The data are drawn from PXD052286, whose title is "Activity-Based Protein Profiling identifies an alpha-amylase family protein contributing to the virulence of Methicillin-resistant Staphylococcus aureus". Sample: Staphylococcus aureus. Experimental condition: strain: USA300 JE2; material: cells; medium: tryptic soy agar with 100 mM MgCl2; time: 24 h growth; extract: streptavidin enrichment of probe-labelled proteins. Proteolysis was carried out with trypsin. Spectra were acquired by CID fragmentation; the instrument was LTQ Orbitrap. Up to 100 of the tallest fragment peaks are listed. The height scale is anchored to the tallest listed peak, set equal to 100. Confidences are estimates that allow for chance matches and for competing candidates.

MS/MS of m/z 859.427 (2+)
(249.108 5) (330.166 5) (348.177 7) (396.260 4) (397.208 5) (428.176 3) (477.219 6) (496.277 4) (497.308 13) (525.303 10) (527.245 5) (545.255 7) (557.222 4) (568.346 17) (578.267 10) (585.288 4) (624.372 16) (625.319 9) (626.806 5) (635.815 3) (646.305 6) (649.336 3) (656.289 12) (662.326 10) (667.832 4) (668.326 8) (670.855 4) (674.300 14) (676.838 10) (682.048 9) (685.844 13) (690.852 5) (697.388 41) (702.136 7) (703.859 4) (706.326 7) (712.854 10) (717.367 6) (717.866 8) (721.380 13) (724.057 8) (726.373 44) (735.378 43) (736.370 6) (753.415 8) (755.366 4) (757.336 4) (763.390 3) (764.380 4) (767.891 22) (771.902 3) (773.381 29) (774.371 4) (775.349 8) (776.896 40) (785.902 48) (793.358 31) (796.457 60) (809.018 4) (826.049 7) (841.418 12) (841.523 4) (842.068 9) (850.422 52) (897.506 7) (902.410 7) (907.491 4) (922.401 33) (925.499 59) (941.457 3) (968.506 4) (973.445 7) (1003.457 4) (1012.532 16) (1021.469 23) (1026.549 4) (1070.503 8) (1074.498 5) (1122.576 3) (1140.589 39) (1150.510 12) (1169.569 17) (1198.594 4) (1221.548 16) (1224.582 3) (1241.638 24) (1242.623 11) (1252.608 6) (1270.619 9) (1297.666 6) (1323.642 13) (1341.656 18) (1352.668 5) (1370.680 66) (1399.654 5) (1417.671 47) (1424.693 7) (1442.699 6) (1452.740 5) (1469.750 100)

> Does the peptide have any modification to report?
None.

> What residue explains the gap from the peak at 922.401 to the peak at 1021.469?
The peaks are 99.068 apart, matching valine (V) with residue mass 99.068.

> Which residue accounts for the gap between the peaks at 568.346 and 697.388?
The spacing comes out at 129.042. That corresponds to glutamate (E), residue mass 129.043.

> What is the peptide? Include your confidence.
TAKPVAEVESQTEVTE 0.99

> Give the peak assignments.
ion	m/z
b14	1469.750
b13	1370.680
b8	796.457
b9	925.499
precursor-H2O^2	850.422
b15^2	785.902
y13	1417.671
b14-H2O^2	726.373
b14^2	735.378
b7	697.388
b15-H2O^2	776.896
b11	1140.589
y8	922.401
y7	793.358
y14^2	773.381
b12	1241.638
y9	1021.469
b6	568.346
b10	1012.532
y11	1221.548
b13^2	685.844
b5	497.308
y10	1150.510
y5	578.267
b13-H2O^2	676.838
internal PVAEVE	625.319
y7-H2O	775.349
y3	348.177
a9	897.506
y6	706.326
y4	477.219
y2	249.108
y3-H2O	330.166
internal PVAE	397.208
y13-H2O	1399.654
b13-H2O	1352.668
y14-H2O^2	764.380
y9-H2O	1003.457
internal PVAEV	496.277
b9-H2O	907.491
internal AKPV	396.260
b11-H2O	1122.576

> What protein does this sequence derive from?
DNA-directed RNA polymerase subunit beta' (rpoC, P60284), residues 1192 to 1207.